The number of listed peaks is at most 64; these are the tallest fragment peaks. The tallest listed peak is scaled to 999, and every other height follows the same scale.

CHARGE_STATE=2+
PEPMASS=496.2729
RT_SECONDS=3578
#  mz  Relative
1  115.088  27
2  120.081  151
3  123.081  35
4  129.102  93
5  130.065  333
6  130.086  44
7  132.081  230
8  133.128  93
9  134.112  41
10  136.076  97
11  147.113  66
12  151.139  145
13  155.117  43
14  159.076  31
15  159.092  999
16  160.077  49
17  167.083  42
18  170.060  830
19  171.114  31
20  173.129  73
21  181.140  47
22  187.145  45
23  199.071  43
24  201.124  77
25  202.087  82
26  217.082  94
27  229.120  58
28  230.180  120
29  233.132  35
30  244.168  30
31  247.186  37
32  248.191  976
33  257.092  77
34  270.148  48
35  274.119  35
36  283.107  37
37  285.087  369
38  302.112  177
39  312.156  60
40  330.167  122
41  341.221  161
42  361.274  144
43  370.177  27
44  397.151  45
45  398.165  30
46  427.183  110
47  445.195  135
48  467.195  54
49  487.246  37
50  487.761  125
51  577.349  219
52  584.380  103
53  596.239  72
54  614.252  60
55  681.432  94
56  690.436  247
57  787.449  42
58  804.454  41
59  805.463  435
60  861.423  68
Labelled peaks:
133.128  y1-H2O
134.112  y1-NH3
151.139  y1
159.092  imm. W
173.129  int. LS-CO
199.071  int. SE-H2O
201.124  int. LS
217.082  int. SE
229.120  int. DL
230.180  y2-H2O
248.191  y2
274.119  a2
302.112  b2
312.156  int. LSE-H2O
330.167  int. LSE
361.274  y3
445.195  int. DLSE
487.761  prec-NH3 2+
577.349  y5
690.436  y6
787.449  y7-H2O
805.463  y7
Putative peptide: WDLSELPK[Label:2H(4)]
How sure: 0.99
Modified residues: a SILAC label on K8
Elemental formula: C46H66[2H]4N10O14
Monoisotopic mass: 990.5324 Da
Mass error: -1.2 ppm
Explained intensity: 54%
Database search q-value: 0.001
Organism: Homo sapiens
Order not fixed by the main ion series: S4-E5

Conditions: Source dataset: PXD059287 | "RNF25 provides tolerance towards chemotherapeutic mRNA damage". Organism of origin: Homo sapiens. Conditions of this sample: strain: HAP1; material: cells; dose: 5 µM; time: 4 hours; extract: diGly (ubiquitin remnant) peptide enrichment. The proteins had been digested by trypsin. These are HCD spectra acquired on Q Exactive Plus.